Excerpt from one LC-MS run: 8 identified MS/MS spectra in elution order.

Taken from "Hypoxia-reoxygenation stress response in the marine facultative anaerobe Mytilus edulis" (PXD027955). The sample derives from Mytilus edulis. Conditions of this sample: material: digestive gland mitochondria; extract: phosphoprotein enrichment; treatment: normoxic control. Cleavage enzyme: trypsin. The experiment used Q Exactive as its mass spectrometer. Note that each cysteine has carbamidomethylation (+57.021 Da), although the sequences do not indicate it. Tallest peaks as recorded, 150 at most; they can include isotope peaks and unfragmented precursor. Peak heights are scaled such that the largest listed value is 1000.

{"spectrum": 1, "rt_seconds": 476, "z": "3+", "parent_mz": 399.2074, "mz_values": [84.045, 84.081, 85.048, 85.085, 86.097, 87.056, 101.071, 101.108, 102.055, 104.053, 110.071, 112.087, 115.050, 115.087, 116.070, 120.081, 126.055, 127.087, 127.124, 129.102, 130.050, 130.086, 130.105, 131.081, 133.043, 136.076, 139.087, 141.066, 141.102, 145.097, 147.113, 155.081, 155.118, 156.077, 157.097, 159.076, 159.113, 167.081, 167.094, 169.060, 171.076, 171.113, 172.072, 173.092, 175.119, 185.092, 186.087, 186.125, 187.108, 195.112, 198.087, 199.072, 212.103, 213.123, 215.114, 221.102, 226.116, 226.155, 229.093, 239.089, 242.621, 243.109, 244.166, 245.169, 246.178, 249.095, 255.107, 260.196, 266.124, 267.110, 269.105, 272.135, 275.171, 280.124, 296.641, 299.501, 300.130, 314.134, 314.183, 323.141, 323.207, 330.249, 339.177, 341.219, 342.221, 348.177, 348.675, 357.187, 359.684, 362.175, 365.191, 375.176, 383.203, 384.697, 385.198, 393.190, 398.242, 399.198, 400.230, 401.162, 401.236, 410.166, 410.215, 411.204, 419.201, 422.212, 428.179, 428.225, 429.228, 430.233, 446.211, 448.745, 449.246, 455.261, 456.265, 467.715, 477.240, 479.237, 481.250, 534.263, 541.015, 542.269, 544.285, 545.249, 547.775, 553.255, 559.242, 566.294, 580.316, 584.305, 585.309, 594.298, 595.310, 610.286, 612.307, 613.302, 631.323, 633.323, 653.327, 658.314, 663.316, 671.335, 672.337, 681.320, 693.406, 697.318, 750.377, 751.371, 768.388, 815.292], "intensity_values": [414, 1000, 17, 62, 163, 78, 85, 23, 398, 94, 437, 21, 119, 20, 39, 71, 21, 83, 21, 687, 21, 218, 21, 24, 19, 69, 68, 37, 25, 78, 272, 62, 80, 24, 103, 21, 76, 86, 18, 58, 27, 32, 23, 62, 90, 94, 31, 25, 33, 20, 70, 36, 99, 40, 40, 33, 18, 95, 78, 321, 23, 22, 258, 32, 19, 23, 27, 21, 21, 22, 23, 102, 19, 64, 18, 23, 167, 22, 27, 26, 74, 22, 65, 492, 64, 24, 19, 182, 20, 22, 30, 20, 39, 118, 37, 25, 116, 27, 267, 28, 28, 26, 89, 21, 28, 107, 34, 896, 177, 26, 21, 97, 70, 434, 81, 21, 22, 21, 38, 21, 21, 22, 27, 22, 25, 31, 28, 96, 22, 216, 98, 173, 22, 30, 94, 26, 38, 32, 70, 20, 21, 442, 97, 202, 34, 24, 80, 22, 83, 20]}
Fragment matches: 147.113 (y1 +K); 244.166 (y2 +P); 341.219 (y3 +P); 171.113 (y3^2); 455.261 (y5 +GG); 584.305 (y6 +E); 671.335 (y7 +S); 768.388 (y8 +P); 384.697 (y8^2); 477.240 (y11^2 +GGA); 534.263 (y13^2 +GG); 186.125 (b2 +KG); 357.187 (b5 +GGG); 428.225 (b6 +A); 612.307 (b8 +PS); 129.102 (y1-18); 130.086 (y1-17); 226.155 (y2-18); 323.207 (y3-18); 566.294 (y6-18); 653.327 (y7-18); 750.377 (y8-18); 226.116 (b3-17); 339.177 (b5-18); 410.215 (b6-18); 594.298 (b8-18); 362.175 (b9-18^2); 101.108 (a1); 400.230 (a6); 172.072 (internal GGG); 186.087 (internal GGA); 212.103 (internal GGP); 229.093 (internal GGGG); 243.109 (internal GGGA); 314.134 (internal PSE); 428.179 (internal PSEGG); 84.045 (immonium E-18); 84.081 (immonium K-17); 102.055 (immonium E); 85.048 (immonium E-18 13C); 85.085 (immonium K-17 13C); 130.105 (y1-18 13C); 245.169 (y2 13C); 342.221 (y3 13C); 385.198 (y8^2 13C); 401.236 (a6 13C); 429.228 (b6 13C); 430.233 (b6 13C2); 456.265 (y5 13C); 585.309 (y6 13C); 672.337 (y7 13C)
Best match: KGGGGAPSEGGPPK [99%]
Modifications: none | Theoretical neutral mass: 1194.5993 Da | Bonds covered: 11 of 13 | Protein match: Eukaryotic translation initiation factor 3 subunit A (MEDL_7714, A0A8S3QB53) | Position in protein: 1187-1200

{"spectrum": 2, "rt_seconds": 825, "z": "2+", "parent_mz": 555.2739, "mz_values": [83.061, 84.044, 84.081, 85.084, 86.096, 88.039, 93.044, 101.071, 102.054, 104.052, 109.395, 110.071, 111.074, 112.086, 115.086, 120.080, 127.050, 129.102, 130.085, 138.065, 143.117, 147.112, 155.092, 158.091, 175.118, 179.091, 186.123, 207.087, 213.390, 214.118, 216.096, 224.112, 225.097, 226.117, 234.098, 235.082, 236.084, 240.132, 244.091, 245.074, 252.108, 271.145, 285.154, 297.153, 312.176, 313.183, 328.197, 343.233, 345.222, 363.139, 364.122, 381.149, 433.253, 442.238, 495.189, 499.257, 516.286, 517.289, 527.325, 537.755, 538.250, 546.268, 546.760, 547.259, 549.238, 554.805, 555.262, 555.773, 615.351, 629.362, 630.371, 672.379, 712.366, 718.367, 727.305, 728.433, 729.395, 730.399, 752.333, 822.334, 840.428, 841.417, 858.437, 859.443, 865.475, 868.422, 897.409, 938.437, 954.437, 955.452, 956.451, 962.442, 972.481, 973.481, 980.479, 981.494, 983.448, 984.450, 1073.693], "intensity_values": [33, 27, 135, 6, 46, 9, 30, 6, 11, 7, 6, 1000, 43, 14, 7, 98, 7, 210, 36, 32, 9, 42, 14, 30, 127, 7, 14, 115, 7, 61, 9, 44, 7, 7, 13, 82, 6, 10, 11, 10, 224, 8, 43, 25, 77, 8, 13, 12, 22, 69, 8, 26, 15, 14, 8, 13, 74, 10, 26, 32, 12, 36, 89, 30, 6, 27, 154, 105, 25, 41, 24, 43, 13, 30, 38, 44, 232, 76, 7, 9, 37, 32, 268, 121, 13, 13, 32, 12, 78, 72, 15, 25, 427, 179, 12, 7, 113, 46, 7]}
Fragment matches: 175.118 (y1 +R); 345.222 (y3 +GL); 516.286 (y5 +GN); 615.351 (y6 +V); 672.379 (y7 +G); 729.395 (y8 +G); 858.437 (y9 +E); 972.481 (y10 +N); 252.108 (b2 +HN); 381.149 (b3 +E); 495.189 (b5 +GG); 158.091 (y1-17); 328.197 (y3-17); 442.238 (y4-17); 499.257 (y5-17); 712.366 (y8-17); 840.428 (y9-18); 841.417 (y9-17); 234.098 (b2-18); 235.082 (b2-17); 363.139 (b3-18); 364.122 (b3-17); 224.112 (a2); 546.268 (p-18^2); 546.760 (p-17^2); 214.118 (internal GGV); 216.096 (internal NE-28); 244.091 (internal NE); 285.154 (internal NGL); 84.044 (immonium E-18); 86.096 (immonium L/I); 102.054 (immonium E); 110.071 (immonium H); 112.086 (immonium R-17); 111.074 (immonium H 13C); 236.084 (b2-17 13C); 517.289 (y5 13C); 547.259 (p-17^2 13C); 730.399 (y8 13C); 859.443 (y9 13C); 973.481 (y10 13C)
Best match: HNEGGVGNGLR [99%]
Modifications: none | Theoretical neutral mass: 1108.5374 Da | Bonds covered: 8 of 10

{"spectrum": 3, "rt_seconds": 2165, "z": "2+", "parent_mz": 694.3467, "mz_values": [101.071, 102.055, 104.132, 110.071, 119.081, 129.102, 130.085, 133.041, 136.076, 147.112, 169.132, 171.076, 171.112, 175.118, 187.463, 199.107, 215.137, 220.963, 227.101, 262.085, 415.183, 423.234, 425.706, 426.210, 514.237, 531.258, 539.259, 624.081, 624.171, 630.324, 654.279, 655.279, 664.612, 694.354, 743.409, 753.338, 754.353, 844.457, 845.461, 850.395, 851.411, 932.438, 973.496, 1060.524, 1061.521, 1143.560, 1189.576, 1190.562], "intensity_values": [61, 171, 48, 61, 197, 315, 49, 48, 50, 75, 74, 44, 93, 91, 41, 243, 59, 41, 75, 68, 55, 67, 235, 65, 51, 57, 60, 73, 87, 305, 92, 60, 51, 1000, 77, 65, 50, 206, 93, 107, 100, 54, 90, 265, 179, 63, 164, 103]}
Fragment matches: 175.118 (y1 +R); 531.258 (y4 +NNQ); 630.324 (y5 +V); 743.409 (y6 +I); 844.457 (y7 +T); 973.496 (y8 +E); 1060.524 (y9 +S); 1189.576 (y10 +E); 199.107 (b2 +TP); 415.183 (b4 +ES); 514.237 (y4-17); 171.112 (a2); 101.071 (immonium Q); 102.055 (immonium E); 845.461 (y7 13C); 1061.521 (y9 13C)
Best match: TPESETIVNNQR [99%]
Modifications: none | Theoretical neutral mass: 1386.6739 Da | Bonds covered: 8 of 11 | Protein match: AF6 (MEDL_19551, A0A8S3RF69) | Position in protein: 320-331

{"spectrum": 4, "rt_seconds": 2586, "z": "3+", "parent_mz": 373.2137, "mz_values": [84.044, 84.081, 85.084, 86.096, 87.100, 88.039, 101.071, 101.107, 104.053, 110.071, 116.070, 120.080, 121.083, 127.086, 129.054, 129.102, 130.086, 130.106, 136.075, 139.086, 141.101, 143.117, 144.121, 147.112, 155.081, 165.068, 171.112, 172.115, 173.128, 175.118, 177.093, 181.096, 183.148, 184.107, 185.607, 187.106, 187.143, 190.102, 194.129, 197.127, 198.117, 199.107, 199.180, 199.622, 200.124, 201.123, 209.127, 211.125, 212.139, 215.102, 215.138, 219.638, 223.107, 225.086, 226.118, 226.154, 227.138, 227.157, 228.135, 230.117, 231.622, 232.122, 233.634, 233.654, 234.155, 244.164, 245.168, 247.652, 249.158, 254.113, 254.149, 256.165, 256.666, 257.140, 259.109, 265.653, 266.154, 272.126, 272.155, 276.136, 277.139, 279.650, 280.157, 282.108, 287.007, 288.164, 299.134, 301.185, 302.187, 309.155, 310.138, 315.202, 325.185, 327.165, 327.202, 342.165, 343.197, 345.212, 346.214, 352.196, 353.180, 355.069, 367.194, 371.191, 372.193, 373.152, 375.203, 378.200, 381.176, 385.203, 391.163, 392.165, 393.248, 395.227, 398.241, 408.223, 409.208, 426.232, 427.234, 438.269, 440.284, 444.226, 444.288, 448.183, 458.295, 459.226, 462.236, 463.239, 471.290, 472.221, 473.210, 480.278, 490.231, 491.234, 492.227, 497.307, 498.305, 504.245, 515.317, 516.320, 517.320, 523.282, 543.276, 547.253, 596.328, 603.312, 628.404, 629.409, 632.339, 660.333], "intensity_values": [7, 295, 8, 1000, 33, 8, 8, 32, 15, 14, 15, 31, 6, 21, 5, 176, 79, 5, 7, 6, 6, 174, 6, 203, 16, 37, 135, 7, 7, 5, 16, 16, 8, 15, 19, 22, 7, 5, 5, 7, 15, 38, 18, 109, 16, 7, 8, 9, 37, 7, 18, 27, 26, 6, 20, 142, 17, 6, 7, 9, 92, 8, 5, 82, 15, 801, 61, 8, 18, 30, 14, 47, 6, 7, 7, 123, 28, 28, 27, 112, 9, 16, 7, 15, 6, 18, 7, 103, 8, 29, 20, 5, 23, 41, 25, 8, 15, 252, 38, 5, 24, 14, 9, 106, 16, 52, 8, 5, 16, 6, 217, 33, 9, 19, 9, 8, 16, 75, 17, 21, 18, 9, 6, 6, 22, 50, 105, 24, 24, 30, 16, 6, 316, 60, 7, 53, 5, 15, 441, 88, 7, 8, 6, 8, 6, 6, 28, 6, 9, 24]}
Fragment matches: 147.112 (y1 +K); 244.164 (y2 +P); 345.212 (y3 +T); 458.295 (y4 +I); 515.317 (y5 +G); 628.404 (y6 +L); 276.136 (b2 +M[Oxidation]K); 391.163 (b3 +D); 490.231 (b4 +V); 603.312 (b5 +L); 660.333 (b6 +G); 129.102 (y1-18); 130.086 (y1-17); 226.154 (y2-18); 227.138 (y2-17); 327.202 (y3-18); 440.284 (y4-18); 497.307 (y5-18); 249.158 (y5-18^2); 212.139 (b2-64); 259.109 (b2-17); 327.165 (b3-64); 426.232 (b4-64); 472.221 (b4-18); 462.236 (a4); 632.339 (a6); 143.117 (internal LG-28); 171.112 (internal LG); 181.096 (internal TP-18); 187.106 (internal DV-28); 187.143 (internal IT-28); 197.127 (internal IT-18); 199.107 (internal TP); 215.102 (internal DV); 215.138 (internal IT); 343.197 (internal KDV); 84.081 (immonium K-17); 86.096 (immonium L/I); 88.039 (immonium D); 101.107 (immonium K); 104.053 (immonium M); 85.084 (immonium K-17 13C); 87.100 (immonium L/I 13C); 130.106 (y1-18 13C); 144.121 (internal LG-28 13C); 172.115 (internal LG 13C); 227.157 (y2-18 13C); 245.168 (y2 13C); 277.139 (b2 13C); 346.214 (y3 13C); 392.165 (b3 13C); 427.234 (b4-64 13C); 463.239 (a4 13C); 491.234 (b4 13C); 516.320 (y5 13C); 517.320 (y5 13C2); 629.409 (y6 13C)
Best match: M[Oxidation]KDVLGITPK [99%]
Modifications: oxidation on M1 | Theoretical neutral mass: 1116.6213 Da | Bonds covered: 8 of 9 | Protein match: NAD-dependent epimerase/dehydratase domain-containing protein (MEDL_32712, A0A8S3SEA7) | Position in protein: 321-330

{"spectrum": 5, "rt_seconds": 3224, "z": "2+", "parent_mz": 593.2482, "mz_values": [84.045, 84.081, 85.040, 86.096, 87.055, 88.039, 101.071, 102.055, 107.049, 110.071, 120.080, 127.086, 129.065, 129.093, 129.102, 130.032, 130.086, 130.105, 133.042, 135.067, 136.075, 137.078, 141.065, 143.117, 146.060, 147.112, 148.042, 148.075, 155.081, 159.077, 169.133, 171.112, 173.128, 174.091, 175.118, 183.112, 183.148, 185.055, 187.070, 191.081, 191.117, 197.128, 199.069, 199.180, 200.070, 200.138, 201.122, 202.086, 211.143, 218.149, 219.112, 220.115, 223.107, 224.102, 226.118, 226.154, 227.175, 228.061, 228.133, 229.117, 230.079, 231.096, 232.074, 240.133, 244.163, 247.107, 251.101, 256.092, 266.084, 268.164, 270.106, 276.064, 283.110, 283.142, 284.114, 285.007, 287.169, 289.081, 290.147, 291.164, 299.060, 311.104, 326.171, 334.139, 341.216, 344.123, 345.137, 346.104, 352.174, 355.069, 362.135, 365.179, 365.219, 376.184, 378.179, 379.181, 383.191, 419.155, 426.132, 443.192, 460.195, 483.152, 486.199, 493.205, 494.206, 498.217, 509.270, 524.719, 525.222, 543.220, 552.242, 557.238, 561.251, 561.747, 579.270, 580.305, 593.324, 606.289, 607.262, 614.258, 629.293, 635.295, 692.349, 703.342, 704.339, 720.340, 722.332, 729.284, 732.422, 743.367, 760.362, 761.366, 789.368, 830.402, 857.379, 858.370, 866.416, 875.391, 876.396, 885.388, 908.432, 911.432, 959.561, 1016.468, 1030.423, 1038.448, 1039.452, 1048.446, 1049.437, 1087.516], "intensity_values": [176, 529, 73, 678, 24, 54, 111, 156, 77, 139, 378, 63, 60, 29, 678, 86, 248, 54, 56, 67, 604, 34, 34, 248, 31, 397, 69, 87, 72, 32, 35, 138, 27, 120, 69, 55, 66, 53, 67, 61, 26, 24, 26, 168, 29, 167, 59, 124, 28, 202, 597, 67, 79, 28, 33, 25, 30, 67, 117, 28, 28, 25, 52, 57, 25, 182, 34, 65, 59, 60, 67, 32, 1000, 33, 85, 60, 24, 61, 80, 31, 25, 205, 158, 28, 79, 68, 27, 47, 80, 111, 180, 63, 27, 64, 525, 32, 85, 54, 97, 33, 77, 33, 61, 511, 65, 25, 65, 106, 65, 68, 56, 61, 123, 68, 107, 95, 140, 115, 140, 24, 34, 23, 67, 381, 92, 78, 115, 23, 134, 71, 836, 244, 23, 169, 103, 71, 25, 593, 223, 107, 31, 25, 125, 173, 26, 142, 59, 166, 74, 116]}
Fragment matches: 147.112 (y1 +K); 218.149 (y2 +A); 378.179 (y3 +C); 493.205 (y4 +D); 606.289 (y5 +L); 703.342 (y6 +P); 352.174 (y6^2); 760.362 (y7 +G); 875.391 (y8 +D); 1038.448 (y9 +Y); 311.104 (b2 +M[Oxidation]Y); 426.132 (b3 +D); 483.152 (b4 +G); 129.102 (y1-18); 130.086 (y1-17); 200.138 (y2-18); 201.122 (y2-17); 857.379 (y8-18); 858.370 (y8-17); 247.107 (b2-64); 362.135 (b3-64); 419.155 (b4-64); 629.293 (b6-64); 283.110 (a2); 561.251 (p-64^2); 127.086 (internal GP-28); 155.081 (internal GP); 183.148 (internal PL-28); 211.143 (internal PL); 229.117 (internal LD); 232.074 (internal CA); 268.164 (internal GPL); 270.106 (internal DGP); 276.064 (internal DC); 326.171 (internal PLD); 383.191 (internal DGPL); 486.199 (internal PLDC); 557.238 (internal PLDCA); 84.081 (immonium K-17); 86.096 (immonium L/I); 88.039 (immonium D); 133.042 (immonium C(cam)); 136.075 (immonium Y); 130.105 (y1-18 13C); 137.078 (immonium Y 13C); 284.114 (a2 13C); 379.181 (y3 13C); 494.206 (y4 13C); 561.747 (p-64^2 13C); 704.339 (y6 13C); 761.366 (y7 13C); 876.396 (y8 13C); 1039.452 (y9 13C)
Best match: M[Oxidation]YDGPLDCAK [99%]
Modifications: oxidation on M1 | Theoretical neutral mass: 1184.4842 Da | Bonds covered: 9 of 9 | Protein match: SLC25A20_29 (MEDL_25541, A0A8S3RPJ2) | Position in protein: 145-154

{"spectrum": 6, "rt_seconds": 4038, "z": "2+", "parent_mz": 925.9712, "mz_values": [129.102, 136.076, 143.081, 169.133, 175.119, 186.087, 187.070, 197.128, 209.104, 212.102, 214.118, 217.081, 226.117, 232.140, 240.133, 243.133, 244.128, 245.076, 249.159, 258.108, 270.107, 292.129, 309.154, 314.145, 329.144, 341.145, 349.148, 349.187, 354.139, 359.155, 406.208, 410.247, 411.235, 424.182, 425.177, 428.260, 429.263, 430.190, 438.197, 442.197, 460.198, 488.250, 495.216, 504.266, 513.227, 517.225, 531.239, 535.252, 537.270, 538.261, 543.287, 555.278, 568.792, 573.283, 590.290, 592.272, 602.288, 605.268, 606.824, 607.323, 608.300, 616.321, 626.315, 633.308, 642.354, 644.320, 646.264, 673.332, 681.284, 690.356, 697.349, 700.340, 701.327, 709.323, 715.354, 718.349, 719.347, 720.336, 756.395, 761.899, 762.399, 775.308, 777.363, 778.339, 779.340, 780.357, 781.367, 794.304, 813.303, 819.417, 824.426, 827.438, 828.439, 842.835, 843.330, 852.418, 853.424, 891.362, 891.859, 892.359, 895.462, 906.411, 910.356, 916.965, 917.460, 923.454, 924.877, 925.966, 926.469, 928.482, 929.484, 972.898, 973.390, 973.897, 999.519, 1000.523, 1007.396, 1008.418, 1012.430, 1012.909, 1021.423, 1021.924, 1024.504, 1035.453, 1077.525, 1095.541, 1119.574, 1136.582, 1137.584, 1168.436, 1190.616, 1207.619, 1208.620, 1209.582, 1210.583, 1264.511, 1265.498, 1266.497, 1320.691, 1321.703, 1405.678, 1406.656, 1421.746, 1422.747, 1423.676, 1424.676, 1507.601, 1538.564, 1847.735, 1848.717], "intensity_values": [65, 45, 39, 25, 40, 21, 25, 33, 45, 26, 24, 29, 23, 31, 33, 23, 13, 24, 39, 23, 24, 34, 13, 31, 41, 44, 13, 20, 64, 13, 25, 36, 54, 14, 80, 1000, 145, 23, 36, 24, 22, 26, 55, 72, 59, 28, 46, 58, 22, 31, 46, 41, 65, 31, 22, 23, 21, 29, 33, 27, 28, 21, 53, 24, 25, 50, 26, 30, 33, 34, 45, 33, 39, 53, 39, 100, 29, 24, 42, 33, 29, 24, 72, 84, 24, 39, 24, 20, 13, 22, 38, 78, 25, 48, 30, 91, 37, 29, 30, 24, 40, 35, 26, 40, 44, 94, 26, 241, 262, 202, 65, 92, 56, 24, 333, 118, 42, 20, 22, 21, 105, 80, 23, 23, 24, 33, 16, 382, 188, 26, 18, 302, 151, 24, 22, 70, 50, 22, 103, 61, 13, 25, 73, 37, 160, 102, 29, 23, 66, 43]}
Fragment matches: 175.119 (y1 +R); 232.140 (y2 +G); 428.260 (y4 +PV); 543.287 (y5 +D); 642.354 (y6 +V); 756.395 (y7 +N); 827.438 (y8 +A); 928.482 (y9 +T); 999.519 (y10 +A); 1136.582 (y11 +H); 568.792 (y11^2); 1207.619 (y12 +A); 1320.691 (y13 +L); 1421.746 (y14 +T); 761.899 (y15^2 +T); 819.417 (y16^2 +D); 143.081 (b2 +AA); 214.118 (b3 +A); 329.144 (b4 +D); 430.190 (b5 +T); 531.239 (b6 +T); 644.320 (b7 +L); 715.354 (b8 +A); 852.418 (b9 +H); 923.454 (b10 +A); 1024.504 (b11 +T); 1095.541 (b12 +A); 1209.582 (b13 +N); 1423.676 (b15 +VD); 410.247 (y4-18); 411.235 (y4-17); 513.227 (b6-18); 626.315 (b7-18); 697.349 (b8-18); 1077.525 (b12-18); 1405.678 (b15-18); 1406.656 (b15-17); 824.426 (a9); 895.462 (a10); 916.965 (p-18^2); 925.966 (p^2); 169.133 (internal PV-28); 186.087 (internal AN); 187.070 (internal AD); 197.128 (internal PV); 209.104 (internal AH); 217.081 (internal DT); 226.117 (internal ATA-18); 244.128 (internal ATA); 258.108 (internal AAD); 359.155 (internal AADT); 429.263 (y4 13C); 762.399 (y15^2 13C); 828.439 (y8 13C); 853.424 (b9 13C); 917.460 (p-18^2 13C); 926.469 (p^2 13C); 929.484 (y9 13C); 1000.523 (y10 13C); 1137.584 (y11 13C); 1208.620 (y12 13C); 1210.583 (b13 13C); 1321.703 (y13 13C); 1422.747 (y14 13C); 1424.676 (b15 13C)
Best match: AAADTTLAHATANVDPVGR [99%]
Modifications: none | Theoretical neutral mass: 1849.9282 Da | Bonds covered: 16 of 18 | Protein match: Guanine nucleotide-binding protein subunit beta (MEDL_43273, A0A8S3TNI9) | Position in protein: 37-55

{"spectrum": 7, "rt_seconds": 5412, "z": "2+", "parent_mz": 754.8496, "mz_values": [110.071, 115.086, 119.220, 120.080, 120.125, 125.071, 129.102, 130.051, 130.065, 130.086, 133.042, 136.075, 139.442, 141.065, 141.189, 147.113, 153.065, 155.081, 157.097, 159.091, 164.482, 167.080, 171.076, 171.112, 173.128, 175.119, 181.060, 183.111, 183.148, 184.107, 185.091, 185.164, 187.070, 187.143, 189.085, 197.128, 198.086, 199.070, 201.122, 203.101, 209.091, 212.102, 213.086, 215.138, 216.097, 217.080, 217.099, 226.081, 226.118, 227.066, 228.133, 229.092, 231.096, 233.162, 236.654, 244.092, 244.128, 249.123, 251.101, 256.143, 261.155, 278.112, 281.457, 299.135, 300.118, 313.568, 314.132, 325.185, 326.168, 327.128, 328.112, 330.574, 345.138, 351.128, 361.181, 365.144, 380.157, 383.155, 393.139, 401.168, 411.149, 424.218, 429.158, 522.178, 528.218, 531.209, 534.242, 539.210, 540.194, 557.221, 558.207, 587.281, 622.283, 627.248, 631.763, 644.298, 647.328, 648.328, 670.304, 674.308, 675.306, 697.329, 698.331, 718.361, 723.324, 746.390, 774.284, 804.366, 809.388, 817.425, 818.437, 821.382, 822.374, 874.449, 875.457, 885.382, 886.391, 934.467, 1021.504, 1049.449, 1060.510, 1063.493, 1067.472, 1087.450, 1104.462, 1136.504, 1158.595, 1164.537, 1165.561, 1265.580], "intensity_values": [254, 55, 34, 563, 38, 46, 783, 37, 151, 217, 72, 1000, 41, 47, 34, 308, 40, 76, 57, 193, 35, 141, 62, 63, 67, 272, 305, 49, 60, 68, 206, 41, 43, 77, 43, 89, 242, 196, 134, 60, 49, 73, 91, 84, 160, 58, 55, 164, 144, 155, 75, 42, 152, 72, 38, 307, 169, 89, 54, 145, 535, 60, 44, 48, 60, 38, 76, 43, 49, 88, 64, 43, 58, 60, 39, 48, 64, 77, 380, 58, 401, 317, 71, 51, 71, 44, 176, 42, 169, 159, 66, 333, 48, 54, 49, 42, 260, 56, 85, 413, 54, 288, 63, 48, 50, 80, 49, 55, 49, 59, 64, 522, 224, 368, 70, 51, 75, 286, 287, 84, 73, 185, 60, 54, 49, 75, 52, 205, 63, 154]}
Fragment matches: 147.113 (y1 +K); 261.155 (y2 +N); 424.218 (y3 +Y); 587.281 (y4 +Y); 674.308 (y5 +S); 821.382 (y6 +F); 934.467 (y7 +I); 1063.493 (y8 +E); 1164.537 (y9 +T); 1265.580 (y10 +T); 244.092 (b2 +QD); 345.138 (b3 +T); 129.102 (y1-18); 130.086 (y1-17); 244.128 (y2-17); 804.366 (y6-17); 226.081 (b2-18); 227.066 (b2-17); 327.128 (b3-18); 328.112 (b3-17); 429.158 (b4-17); 557.221 (b5-18); 558.207 (b5-17); 670.304 (b6-18); 1067.472 (b9-18); 216.097 (a2); 185.091 (internal TT-18); 189.085 (internal DT-28); 199.070 (internal DT-18); 203.101 (internal TT); 213.086 (internal TE-18); 217.080 (internal DT); 231.096 (internal TE); 251.101 (internal SY); 278.112 (internal YN); 120.080 (immonium F); 136.075 (immonium Y); 217.099 (a2 13C); 675.306 (y5 13C)
Best match: QDTTEIFSYYNK [99%]
Modifications: none | Theoretical neutral mass: 1507.6831 Da | Bonds covered: 10 of 11 | Protein match: Immunoglobulin V-set domain-containing protein (MEDL_24508, A0A8S3RLU0) | Position in protein: 78-89

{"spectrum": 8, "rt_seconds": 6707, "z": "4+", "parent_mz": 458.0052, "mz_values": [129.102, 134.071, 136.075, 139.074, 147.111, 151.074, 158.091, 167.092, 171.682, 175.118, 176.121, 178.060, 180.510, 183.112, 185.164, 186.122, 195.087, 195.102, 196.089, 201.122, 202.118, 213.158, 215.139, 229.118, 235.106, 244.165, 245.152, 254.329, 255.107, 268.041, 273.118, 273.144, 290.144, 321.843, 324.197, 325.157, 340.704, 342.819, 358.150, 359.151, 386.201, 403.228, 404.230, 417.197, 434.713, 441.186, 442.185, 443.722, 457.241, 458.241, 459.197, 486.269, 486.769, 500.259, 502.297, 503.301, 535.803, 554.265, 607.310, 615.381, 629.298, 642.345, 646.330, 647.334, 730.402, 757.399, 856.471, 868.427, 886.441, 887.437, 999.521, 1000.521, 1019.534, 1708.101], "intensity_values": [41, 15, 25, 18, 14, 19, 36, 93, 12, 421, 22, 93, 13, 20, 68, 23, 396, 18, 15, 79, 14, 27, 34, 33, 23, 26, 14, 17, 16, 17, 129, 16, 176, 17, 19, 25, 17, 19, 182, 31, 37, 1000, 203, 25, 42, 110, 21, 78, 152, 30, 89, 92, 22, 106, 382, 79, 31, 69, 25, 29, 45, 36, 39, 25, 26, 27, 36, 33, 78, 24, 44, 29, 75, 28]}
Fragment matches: 175.118 (y1 +R); 290.144 (y2 +D); 403.228 (y3 +L); 202.118 (y3^2); 502.297 (y4 +V); 615.381 (y5 +L); 730.402 (y6 +D); 195.087 (b2 +GH); 358.150 (b3 +Y); 629.298 (b6 +TIG); 757.399 (b7 +K); 886.441 (b8 +E); 443.722 (b8^2); 999.521 (b9 +I); 500.259 (b9^2); 607.310 (b11^2 +VD); 158.091 (y1-17); 273.118 (y2-17); 386.201 (y3-17); 441.186 (b4-18); 554.265 (b5-18); 868.427 (b8-18); 434.713 (b8-18^2); 167.092 (a2); 185.164 (internal IV-28); 186.122 (internal GK); 201.122 (internal DL-28); 213.158 (internal IV); 215.139 (internal TI); 229.118 (internal DL); 136.075 (immonium Y); 176.121 (y1 13C); 196.089 (b2 13C); 359.151 (b3 13C); 404.230 (y3 13C); 442.185 (b4-18 13C); 503.301 (y4 13C); 887.437 (b8 13C); 1000.521 (b9 13C)
Best match: GHYTIGKEIVDLVLDR via the M+1 peak [90%]
Modifications: none | Theoretical neutral mass: 1826.9890 Da | Bonds covered: 12 of 15